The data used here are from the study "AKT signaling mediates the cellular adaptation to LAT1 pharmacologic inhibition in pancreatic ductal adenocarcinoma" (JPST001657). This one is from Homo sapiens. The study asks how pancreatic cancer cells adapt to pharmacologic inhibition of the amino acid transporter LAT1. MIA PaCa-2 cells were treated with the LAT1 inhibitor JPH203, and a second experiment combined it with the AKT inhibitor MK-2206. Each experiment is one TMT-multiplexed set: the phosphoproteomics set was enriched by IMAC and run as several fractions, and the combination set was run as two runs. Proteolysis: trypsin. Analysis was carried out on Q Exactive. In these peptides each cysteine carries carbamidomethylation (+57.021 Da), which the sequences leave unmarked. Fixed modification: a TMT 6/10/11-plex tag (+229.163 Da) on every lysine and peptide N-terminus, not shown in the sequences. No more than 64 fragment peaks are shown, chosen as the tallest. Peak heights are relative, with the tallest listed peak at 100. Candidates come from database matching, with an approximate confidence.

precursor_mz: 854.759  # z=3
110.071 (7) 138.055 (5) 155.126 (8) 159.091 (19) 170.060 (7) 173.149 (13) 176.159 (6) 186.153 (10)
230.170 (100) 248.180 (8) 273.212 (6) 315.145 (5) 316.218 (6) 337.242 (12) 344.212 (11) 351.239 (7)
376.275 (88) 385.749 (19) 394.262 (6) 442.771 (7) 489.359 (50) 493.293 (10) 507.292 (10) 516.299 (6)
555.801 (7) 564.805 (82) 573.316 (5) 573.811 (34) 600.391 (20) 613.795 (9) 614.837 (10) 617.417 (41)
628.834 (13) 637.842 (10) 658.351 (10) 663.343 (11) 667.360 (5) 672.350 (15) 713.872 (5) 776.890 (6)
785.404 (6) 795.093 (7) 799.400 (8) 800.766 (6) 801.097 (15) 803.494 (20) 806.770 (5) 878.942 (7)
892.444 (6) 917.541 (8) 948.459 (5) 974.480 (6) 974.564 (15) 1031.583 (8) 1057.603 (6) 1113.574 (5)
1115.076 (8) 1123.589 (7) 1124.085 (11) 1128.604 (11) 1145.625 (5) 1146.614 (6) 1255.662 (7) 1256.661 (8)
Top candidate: NKS(ph)NEDQSM(ox)GNWQIK - firm, 98%
Formula: C97[13C]12H176N26[15N]3O37PS
Intensity explained: 63%
Neutral mass: 2561.255 Da
Order taken from the database: S3-D6, Q7-M9
Ion assignments:
- Imm-W, 159.091
- intact tag, 230.170
- int WQ, 315.145
- a1, 316.218
- b1, 344.212
- b2++, 351.239
- y1, 376.275
- b3-H3PO4++, 385.749
- b4-H3PO4++, 442.771
- y2, 489.359
- b5-H3PO4++, 507.292
- b6-H3PO4++, 564.805
- y3-NH3, 600.391
- b6++, 613.795
- y3, 617.417
- b7-H3PO4++, 628.834
- b8-H3PO4++, 672.350
- y4, 803.494
- y5, 917.541
- y6, 974.564
- y7-CH4SO, 1057.603
- b6-H3PO4, 1128.604
- b7-H3PO4, 1256.661